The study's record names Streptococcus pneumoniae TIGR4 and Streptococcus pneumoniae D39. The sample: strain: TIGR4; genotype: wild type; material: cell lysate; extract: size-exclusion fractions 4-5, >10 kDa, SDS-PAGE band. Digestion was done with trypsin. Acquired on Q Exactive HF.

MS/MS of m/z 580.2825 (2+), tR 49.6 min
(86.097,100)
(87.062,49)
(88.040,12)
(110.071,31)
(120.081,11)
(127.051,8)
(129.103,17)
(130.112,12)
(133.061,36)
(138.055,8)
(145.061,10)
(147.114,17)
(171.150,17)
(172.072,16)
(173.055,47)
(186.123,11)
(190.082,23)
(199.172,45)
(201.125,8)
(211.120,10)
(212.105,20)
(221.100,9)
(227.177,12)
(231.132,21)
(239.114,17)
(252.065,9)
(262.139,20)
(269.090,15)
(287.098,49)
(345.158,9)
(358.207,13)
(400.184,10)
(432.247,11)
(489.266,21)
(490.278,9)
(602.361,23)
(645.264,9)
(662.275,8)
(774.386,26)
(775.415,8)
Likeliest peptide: DGNVGDIGGIDK
P(correct): 99%
Modified residues: none
Elemental formula: C47H78N14O20
Calculated mass: 1158.5517 Da
Backbone bonds with an ion: 8 of 11
Taxon: Streptococcus pneumoniae
Assignments:
- imm L/I, 86.097
- a1, 88.040
- y1-H2O, 129.103
- a2, 145.061
- y1, 147.114
- int GN, 172.072
- b2, 173.055
- y2, 262.139
- b3-H2O, 269.090
- b3, 287.098
- y4, 432.247
- y5, 489.266
- y6, 602.361
- y8, 774.386